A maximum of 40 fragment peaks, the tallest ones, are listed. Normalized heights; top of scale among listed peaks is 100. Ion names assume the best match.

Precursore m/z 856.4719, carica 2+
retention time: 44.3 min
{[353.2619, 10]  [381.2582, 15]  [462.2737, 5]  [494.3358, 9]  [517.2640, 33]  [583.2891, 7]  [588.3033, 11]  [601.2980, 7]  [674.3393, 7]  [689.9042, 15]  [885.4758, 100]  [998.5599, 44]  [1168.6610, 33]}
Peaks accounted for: 517.26 [y5], 588.30 [y6], 885.48 [y9], 998.56 [y10], 1168.66 [y12], 689.90 [y14++], 601.30 [b6], 583.29 [b6-H2O], 494.34 [PLGII internal]
Match: EGFPLGIIPSLAPASDK (confidence 0.90)
Molecular formula: C79H126N18O24
Share of listed intensity explained: 87%
Bond coverage: 7 of 16
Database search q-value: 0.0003
Order not fixed by the main ion series: E1-F3, P4-L5, P9-L11, P13-K17

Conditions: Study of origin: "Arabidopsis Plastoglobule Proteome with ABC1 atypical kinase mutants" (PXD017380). Origin (species): Arabidopsis thaliana. The sample: strain: Col-0; time: 2.5 weeks growth; medium: soil, 16 hour photoperiod. Digestion was done with trypsin. Measured on Q Exactive.